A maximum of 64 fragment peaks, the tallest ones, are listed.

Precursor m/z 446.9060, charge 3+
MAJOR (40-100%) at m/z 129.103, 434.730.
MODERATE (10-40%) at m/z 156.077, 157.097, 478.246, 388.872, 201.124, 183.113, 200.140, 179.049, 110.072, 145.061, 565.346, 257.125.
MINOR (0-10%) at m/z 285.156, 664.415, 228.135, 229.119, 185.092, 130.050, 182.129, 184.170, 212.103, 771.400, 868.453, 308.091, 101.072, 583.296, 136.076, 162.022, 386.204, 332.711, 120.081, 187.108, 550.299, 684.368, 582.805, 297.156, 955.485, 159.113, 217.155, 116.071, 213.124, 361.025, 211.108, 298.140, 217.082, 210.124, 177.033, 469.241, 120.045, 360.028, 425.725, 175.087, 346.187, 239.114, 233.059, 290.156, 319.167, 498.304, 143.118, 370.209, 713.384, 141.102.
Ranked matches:
#1 GVQVSPSGEKITH (confidence 0.99)
Modified residues: none
Calculated mass: 1337.6939 Da
Error: +1.7 ppm
Matched intensity: 60%
Backbone bonds with an ion: 10 of 12
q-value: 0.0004
Protein: NADH dehydrogenase [ubiquinone] iron-sulfur protein 6, mitochondrial (Ndufs6, P52503)
Species: Mus musculus
Precursor neutral mass: 1337.696 Da
Order not fixed by the main ion series: G1-V2, G8-E9
Annotated peaks: 101.072 is imm Q | 110.072 is imm H | 129.103 is a2 | 145.061 is internal-SG | 156.077 is y1 | 157.097 is b2 | 159.113 is internal-VS-CO | 185.092 is internal-SP | 187.108 is internal-VS | 200.140 is internal-VQ-CO | 228.135 is internal-VQ | 239.114 is y2-H2O | 257.125 is y2 | 285.156 is b3 | 370.209 is y3 | 386.204 is y7++ | 425.725 is y8-H2O++ | 434.730 is y8++ | 469.241 is y9-H2O++ | 478.246 is y9++ | 498.304 is y4 | 550.299 is b6-H2O | 582.805 is y11-H2O++ | 583.296 is y11-NH3++ | 684.368 is y6 | 771.400 is y7 | 868.453 is y8 | 955.485 is y9

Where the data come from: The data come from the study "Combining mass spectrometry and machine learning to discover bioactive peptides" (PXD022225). The biological material was derived from Mus musculus. Heat-stabilized tissue extracted with 0.5% acetic acid or 6 M urea, 10 kDa MWCO filtration, C8 StageTips, no reduction/alkylation; nano-LC C18 160 min gradient on Q Exactive/QE HF, top6 HCD DDA. There was no protease digestion in this experiment. The experiment used HCD for fragmentation.